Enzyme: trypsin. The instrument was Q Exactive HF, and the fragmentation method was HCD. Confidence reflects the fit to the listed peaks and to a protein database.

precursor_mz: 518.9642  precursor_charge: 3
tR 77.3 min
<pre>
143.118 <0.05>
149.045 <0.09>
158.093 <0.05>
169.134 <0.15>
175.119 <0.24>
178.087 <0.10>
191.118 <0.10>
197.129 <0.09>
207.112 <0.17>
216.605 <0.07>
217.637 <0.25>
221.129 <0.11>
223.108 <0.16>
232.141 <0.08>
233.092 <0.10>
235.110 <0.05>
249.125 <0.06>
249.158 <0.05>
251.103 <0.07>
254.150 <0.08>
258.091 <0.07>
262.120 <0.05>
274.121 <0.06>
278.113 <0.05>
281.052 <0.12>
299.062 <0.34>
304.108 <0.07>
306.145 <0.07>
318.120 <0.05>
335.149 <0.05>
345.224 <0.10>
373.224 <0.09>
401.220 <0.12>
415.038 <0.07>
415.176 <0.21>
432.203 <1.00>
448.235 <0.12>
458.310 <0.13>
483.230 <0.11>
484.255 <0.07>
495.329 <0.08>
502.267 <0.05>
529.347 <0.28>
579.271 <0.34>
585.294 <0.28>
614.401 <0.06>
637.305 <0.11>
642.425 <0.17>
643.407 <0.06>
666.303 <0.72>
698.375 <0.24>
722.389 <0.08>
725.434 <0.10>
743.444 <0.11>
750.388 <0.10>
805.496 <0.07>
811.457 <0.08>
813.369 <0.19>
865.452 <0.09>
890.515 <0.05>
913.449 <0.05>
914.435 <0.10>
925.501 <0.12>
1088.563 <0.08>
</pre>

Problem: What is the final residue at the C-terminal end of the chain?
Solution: Arginine, symbol R.

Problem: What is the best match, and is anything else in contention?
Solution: GRPGDPGLYLALLGR
Reliability: very strong, 99%

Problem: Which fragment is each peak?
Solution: 158.09 = y1-NH3, 175.12 = y1, 232.14 = y2, 345.22 = y3, 458.31 = y4, 483.23 = b5, 529.35 = y5, 637.31 = b7, 642.43 = y6, 722.39 = a8, 750.39 = b8, 805.50 = y7, 913.45 = b9

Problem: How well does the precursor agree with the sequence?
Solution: m/z calculated: 518.9632. Resulting error: +1.9 ppm.